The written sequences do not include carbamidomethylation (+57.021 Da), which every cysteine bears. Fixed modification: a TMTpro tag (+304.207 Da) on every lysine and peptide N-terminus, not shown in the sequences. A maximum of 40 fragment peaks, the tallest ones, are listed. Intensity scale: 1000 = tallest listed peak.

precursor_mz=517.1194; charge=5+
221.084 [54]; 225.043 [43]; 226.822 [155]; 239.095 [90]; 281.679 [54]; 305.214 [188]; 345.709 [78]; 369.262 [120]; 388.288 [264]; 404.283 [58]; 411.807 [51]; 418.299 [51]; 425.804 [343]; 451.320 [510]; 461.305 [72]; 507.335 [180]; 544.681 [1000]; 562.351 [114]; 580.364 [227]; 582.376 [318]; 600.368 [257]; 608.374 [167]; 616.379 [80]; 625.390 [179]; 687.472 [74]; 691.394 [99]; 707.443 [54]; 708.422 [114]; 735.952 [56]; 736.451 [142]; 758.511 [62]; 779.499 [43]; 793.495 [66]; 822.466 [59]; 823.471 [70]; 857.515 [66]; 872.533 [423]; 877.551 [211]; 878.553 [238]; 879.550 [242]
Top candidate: KIYADKLEQEK 99%
PTMs: only the fixed ones
Calculated mass: 2580.5633 Da
Precursor error: -1.0 ppm
Explained intensity: 57%
Peak annotations: y2-H2O^2+ 281.68, cleaved tag 305.21, y3-H2O^2+ 345.71, b1^2+ 369.26, b2^2+ 425.80, y1 451.32, b3^2+ 507.34, b6^3+ 544.68, y2-H2O 562.35, y2 580.36, b7^3+ 582.38, b5^2+ 600.37, b8^3+ 625.39, y3-NH3 691.39, y3 708.42

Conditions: Proteolytic enzyme: trypsin. Mass spectrometer used: Orbitrap Fusion Lumos.